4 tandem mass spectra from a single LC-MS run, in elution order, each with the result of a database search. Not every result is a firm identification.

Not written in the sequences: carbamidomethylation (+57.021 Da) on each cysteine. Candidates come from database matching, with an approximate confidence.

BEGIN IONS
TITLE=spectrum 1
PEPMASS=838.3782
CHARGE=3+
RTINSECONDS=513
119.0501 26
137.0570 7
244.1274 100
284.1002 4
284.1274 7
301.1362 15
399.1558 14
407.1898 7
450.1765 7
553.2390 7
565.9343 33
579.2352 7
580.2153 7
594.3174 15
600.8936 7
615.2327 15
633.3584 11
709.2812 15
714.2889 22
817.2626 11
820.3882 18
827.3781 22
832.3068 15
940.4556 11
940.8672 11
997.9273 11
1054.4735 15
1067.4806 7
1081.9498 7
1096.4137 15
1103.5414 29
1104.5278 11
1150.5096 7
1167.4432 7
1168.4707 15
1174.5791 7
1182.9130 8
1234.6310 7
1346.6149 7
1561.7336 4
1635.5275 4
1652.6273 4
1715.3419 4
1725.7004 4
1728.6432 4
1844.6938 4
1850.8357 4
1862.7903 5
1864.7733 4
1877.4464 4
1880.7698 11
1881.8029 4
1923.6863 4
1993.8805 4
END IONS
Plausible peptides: no peptide assigned

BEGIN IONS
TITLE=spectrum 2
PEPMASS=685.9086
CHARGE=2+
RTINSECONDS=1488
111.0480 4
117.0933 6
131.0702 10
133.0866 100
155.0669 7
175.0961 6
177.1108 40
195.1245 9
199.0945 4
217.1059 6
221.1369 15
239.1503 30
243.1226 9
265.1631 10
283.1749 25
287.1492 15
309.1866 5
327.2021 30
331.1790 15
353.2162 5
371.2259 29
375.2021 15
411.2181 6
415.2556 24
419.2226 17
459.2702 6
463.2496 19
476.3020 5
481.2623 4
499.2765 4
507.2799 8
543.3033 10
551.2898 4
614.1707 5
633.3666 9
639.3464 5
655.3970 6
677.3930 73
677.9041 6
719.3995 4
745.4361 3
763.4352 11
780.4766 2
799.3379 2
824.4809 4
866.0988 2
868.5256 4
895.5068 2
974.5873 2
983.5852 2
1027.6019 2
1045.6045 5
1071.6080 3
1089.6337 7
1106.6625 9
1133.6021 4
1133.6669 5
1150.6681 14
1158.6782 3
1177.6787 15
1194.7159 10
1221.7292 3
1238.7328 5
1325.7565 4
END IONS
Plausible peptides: no peptide assigned

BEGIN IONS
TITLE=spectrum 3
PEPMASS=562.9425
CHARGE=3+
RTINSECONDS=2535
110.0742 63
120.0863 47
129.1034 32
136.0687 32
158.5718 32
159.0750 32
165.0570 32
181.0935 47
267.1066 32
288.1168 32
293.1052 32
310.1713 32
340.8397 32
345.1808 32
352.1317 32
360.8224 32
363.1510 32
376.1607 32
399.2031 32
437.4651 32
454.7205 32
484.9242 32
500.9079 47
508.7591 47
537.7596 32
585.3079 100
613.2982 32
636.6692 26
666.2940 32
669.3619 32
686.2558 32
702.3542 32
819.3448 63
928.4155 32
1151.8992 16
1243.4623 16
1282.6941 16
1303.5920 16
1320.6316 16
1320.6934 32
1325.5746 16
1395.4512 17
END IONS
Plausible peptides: no peptide assigned

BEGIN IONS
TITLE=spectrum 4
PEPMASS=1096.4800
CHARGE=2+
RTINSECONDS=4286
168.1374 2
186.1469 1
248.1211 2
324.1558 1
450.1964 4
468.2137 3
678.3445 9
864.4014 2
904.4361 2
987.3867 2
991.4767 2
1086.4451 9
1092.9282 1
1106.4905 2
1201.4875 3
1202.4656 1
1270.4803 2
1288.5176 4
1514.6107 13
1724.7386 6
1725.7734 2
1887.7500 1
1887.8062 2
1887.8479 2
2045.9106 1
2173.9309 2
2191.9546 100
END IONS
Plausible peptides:
1. GPSPGLAETSEAHS[+79.9663]IPEM[+15.9949]SAK (outside chance)
2. EHDY[+79.9663]KGAFELMREMVEK (outside chance)
3. GPS[+79.9663]PGLAETSEAHSIPEM[+15.9949]SAK (outside chance)
4. GPSPGLAETSEAHSIPEM[+15.9949]S[+79.9663]AK (outside chance)
Explained peaks under the best match: 1514.61 = b15; 1887.81 = b18; 2045.91 = b20; 2191.95 = parent

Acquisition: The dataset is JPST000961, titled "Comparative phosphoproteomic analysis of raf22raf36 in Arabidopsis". Organism of origin: Arabidopsis thaliana. The protease here was trypsin. Data acquired on TripleTOF 5600.